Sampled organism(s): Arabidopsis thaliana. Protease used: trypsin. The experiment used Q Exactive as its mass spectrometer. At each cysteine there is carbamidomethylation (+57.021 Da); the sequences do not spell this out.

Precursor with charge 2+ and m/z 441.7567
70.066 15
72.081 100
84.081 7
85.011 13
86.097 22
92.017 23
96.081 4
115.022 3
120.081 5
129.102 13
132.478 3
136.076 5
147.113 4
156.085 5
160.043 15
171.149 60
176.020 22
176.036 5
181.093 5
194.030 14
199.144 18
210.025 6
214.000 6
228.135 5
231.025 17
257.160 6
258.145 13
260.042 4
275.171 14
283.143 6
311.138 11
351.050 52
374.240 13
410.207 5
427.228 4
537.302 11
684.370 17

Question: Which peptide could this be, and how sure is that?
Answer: VVFYVQK, firm, 99%

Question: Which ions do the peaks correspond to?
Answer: 147.113 is y1 | 275.171 is y2 | 374.240 is y3 | 537.302 is y4 | 684.370 is y5 | 199.144 is b2 | 129.102 is y1-H2O | 257.160 is y2-H2O | 258.145 is y2-NH3 | 171.149 is a2 | 228.135 is int(VQ) | 283.143 is int(FY-CO) | 311.138 is int(FY) | 410.207 is int(VFY) | 72.081 is immonium V | 84.081 is immonium K-NH3 | 120.081 is immonium F | 136.076 is immonium Y

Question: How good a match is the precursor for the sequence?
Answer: Since the calculated m/z is 441.7578, the error works out to -2.5 ppm.

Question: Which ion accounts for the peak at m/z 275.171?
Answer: You are looking at y2 at m/z 275.171, which corresponds to the last 2 residues (QK), charge 1+.